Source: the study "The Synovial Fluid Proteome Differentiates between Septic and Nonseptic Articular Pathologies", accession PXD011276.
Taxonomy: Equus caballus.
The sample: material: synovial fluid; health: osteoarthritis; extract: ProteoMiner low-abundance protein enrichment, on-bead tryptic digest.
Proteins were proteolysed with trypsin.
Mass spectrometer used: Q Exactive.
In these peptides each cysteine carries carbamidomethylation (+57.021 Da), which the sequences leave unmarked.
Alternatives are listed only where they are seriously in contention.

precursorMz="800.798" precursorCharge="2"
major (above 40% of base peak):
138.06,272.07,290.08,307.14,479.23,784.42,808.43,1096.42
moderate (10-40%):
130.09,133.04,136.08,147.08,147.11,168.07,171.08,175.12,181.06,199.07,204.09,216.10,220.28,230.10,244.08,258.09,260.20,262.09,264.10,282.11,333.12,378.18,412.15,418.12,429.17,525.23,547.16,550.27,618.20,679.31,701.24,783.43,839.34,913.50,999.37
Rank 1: ECTNPCCEATACK
Conf.: high
PTMs: only the fixed ones
Chemical formula: C59H97N19O25S4
Intensity explained: 45%
Bonds covered: 10 of 12
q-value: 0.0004
Protein match: ADAM like decysin 1 (ADAMDEC1, F7D823)
Residues: 442-454
Protein's organism: Equus caballus
Order taken from the database: E1-C2, T3-N4
Explained peaks: y1-NH3 130.09, immonium C(cam) 133.04, y1 147.11, a2 262.09, b2-H2O 272.07, b2 290.08, y2 307.14, int(TAC) 333.12, y3 378.18, int(PCC) 418.12, y4 479.23, int(PCCE) 547.16, y5 550.27, int(PCCEA) 618.20, y6 679.31, y7 839.34, y8 999.37, y9 1096.42